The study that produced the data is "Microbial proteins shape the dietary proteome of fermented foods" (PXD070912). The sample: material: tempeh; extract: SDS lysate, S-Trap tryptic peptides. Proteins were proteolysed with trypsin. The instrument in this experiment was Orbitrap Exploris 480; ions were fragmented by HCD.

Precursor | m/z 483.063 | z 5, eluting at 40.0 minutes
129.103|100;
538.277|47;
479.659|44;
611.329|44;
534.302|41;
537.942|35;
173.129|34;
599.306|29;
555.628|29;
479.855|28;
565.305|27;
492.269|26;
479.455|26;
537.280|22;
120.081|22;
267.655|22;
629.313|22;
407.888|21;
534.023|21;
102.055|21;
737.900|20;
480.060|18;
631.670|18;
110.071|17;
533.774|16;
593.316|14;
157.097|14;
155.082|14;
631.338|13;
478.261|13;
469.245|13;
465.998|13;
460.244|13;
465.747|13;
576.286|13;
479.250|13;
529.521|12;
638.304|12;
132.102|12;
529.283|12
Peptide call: EAVKHFGPAPGVPHSHTKPYVR
ID confidence: 60%
Also possible: none close
Peak annotations:
* 102.055 = a1
* 110.071 = immonium H
* 120.081 = immonium F
* 129.103 = int. GV-CO
* 155.082 = int. GP
* 157.097 = int. GV
* 267.655 = y4^2
* 407.888 = y10^3
* 460.244 = b9-H2O^2
* 469.245 = b9^2
* 479.455 = precursor-H2O^5
* 479.659 = precursor-NH3^5
* 479.855 = precursor-NH3^5 iso1
* 492.269 = y13^3
* 534.302 = y4
* 537.280 = b11-H2O^2
* 565.305 = b5
* 611.329 = y10^2
* 737.900 = y13^2